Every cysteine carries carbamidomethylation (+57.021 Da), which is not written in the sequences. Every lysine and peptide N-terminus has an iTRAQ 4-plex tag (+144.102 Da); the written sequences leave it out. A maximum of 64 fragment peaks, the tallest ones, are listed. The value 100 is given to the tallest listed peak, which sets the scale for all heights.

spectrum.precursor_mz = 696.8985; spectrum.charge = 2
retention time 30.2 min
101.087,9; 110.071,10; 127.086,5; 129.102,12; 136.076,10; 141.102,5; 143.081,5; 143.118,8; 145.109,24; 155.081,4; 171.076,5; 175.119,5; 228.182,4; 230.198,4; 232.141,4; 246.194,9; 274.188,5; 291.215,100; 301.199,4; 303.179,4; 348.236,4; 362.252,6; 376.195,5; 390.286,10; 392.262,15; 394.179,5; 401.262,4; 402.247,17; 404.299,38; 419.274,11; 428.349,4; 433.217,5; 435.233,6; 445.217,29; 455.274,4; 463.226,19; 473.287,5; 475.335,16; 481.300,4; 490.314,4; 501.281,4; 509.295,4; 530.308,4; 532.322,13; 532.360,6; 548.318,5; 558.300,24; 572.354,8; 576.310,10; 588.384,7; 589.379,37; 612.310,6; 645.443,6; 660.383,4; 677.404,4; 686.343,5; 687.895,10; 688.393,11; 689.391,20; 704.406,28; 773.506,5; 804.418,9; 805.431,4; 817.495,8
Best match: SSGSLLN(deam)NAIK
Confidence: confident
PTMs: deamidation on N7
Error: -2.8 ppm
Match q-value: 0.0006
Observed mass: 1391.782 Da
Interpreted peaks: 291.215 (y1 +K), 404.299 (y2 +I), 475.335 (y3 +A), 589.379 (y4 +N), 704.406 (y5 +N(deam)), 817.495 (y6 +L), 232.141 (b1 +S), 376.195 (b3 +SG), 463.226 (b4 +S), 576.310 (b5 +L), 689.391 (b6 +L), 804.418 (b7 +N(deam)), 274.188 (y1-NH3), 572.354 (y4-NH3), 445.217 (b4-H2O), 558.300 (b5-H2O), 435.233 (a4), 548.318 (a5), 687.895 (p-H2O(2+)), 688.393 (p-NH3(2+)), 145.109 (whole tag)

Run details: This one is from Homo sapiens. Conditions of this sample: material: brain vessel tissue; groups in itraq mix: control and three intracranial aneurysm subgroups (pooled). The proteins had been digested by trypsin. For these measurements the instrument was LTQ Orbitrap and fragmentation was done by HCD.